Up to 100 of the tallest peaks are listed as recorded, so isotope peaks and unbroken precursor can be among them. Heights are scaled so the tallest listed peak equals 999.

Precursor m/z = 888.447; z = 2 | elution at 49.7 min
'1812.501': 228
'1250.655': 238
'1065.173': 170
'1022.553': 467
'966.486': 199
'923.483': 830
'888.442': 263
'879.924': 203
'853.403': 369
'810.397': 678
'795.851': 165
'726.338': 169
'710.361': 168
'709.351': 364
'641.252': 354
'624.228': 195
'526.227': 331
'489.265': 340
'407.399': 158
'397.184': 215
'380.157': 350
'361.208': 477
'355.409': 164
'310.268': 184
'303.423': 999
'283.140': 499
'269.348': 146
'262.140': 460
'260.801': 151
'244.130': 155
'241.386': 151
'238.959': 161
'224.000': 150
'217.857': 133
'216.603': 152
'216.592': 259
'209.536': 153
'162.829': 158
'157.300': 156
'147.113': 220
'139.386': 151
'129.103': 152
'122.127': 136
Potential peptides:
* PGQNEDLVLTGYQVDK: 0.99
Modified residues: none
Molecular formula: C77H122N20O28
Monoisotopic mass: 1774.8737 Da
Cleavages seen: 12 of 15
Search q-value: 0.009
Taxon: Homo sapiens
Marked peaks:
923.48	y8
810.40	y7
283.14	b3
361.21	y3
1022.55	y9
262.14	y2
853.40	b8
709.35	y6
641.25	b6
380.16	b4-NH3
489.27	y4
526.23	b5
888.44	prec++
1250.66	y11
147.11	y1
397.18	b4
879.92	prec-NH3++
966.49	b9
624.23	b6-NH3
710.36	y6 M+1
244.13	y2-H2O
129.10	y1-H2O

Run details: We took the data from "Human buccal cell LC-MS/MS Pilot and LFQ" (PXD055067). The sample derives from Homo sapiens. Recorded for this sample: material: buccal epithelial cells; clinical group: healthy control. Enzyme: trypsin. Peptides were fragmented with HCD and the spectra were recorded on Q Exactive HF-X.